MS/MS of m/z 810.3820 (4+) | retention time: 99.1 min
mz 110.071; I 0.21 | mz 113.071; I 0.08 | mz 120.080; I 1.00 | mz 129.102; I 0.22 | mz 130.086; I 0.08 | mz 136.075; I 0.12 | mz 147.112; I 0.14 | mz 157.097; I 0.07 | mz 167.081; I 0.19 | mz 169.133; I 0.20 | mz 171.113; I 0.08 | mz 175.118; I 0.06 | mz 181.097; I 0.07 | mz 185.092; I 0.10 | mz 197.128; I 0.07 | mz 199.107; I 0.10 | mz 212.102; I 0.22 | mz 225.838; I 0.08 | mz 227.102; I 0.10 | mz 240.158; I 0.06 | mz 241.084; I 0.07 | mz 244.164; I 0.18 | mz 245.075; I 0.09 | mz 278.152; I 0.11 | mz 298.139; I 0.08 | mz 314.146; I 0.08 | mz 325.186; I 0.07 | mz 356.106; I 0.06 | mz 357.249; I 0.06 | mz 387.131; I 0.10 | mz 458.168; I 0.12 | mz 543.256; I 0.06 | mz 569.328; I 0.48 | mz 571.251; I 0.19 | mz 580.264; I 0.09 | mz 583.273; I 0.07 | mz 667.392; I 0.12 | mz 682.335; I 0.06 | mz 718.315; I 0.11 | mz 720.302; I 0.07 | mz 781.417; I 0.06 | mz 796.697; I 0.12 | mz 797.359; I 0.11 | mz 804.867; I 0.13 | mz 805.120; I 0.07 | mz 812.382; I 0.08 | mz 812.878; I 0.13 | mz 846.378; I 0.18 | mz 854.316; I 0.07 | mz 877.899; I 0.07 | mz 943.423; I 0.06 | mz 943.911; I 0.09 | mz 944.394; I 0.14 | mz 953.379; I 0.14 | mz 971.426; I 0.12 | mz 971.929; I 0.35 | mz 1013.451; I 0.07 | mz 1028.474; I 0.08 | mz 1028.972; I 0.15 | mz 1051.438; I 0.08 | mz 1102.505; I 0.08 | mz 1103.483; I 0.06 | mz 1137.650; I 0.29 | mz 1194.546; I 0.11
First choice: EEDEQEDLTKDMEDPTPVPNIEEVVLPK - 60% / another sequence or form - 40%
Precursor neutral mass: 3237.499 Da
Peak annotations: 147.11 [y1] | 244.16 [y2] | 357.25 [y3] | 1137.65 [y10] | 569.33 [y10(2+)] | 667.39 [y12(2+)] | 953.38 [b16(2+)] | 1051.44 [b18(2+)] | 129.10 [y1-H2O] | 130.09 [y1-NH3] | 241.08 [b2-H2O] | 356.11 [b3-H2O] | 325.19 [int PNI] | 583.27 [int PNIEE] | 682.34 [int PNIEEV]

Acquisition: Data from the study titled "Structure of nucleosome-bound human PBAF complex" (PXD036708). Sample organism: Homo sapiens. Peptides were generated by digestion with trypsin. How were the spectra acquired? On Q Exactive, using HCD.